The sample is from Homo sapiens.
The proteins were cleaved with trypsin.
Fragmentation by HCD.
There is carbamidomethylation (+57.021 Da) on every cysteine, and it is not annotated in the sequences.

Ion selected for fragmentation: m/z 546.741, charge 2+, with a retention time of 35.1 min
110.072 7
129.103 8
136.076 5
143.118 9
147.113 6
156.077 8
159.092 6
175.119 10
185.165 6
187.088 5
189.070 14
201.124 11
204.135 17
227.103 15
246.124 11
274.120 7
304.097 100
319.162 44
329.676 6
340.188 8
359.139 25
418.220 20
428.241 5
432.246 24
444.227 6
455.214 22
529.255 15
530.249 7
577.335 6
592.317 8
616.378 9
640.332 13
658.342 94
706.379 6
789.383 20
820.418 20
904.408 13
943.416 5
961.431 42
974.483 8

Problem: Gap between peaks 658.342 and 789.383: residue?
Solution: The gap equals 131.041 and corresponds to methionine (M), which has a residue mass of 131.040.

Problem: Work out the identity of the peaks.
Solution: 304.10 -> b3; 658.34 -> y6; 319.16 -> y3; 961.43 -> y9; 432.25 -> y4; 455.21 -> int(PEIN(deam)); 789.38 -> y7; 204.14 -> y2; 227.10 -> int(PE); 189.07 -> b2; 904.41 -> y8; 640.33 -> y6-H2O; 129.10 -> y1-H2O; 340.19 -> int(PEI); 147.11 -> y1; 329.68 -> y6++; 943.42 -> y9-H2O

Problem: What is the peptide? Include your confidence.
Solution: MGDMPEIN(deam)GK - 0.99

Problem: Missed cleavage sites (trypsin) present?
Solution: No missed sites.

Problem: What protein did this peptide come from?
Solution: Upstream-binding protein 1 (UBP1, Q9NZI7), residues 102 to 111.

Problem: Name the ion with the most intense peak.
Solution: The peak at m/z 304.097 comes from b3, that is, the first 3 residues (MGD), charge 1+.

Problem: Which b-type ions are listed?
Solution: b2 and b3.